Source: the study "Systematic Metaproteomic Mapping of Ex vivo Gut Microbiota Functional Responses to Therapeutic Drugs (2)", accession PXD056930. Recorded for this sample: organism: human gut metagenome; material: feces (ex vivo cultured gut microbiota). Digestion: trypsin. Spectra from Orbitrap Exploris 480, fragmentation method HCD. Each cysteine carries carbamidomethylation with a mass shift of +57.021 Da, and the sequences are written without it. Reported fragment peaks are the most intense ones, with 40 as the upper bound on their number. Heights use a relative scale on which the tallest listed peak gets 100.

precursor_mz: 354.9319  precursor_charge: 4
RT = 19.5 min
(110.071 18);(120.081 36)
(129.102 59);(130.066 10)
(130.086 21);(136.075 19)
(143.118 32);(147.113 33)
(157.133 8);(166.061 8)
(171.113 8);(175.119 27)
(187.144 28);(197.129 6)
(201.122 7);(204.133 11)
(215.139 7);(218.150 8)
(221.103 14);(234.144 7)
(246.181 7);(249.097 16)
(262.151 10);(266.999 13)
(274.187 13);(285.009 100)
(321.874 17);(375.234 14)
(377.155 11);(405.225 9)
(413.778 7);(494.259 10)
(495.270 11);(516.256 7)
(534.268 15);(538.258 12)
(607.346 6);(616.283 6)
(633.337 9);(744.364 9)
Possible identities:
* QHQFDKVEMVR - confident, 99%
Modified residues: none
Calculated monoisotopic mass: 1415.6980 Da
Backbone bonds with an ion: 5 of 10
Order not shown by the fragments: Q1-K6
Annotated peaks: 110.07 = imm(H); 120.08 = imm(F); 175.12 = y1; 249.10 = b2-NH3; 274.19 = y2; 377.16 = b3-NH3; 405.23 = y3; 516.26 = y4-H2O; 534.27 = y4; 633.34 = y5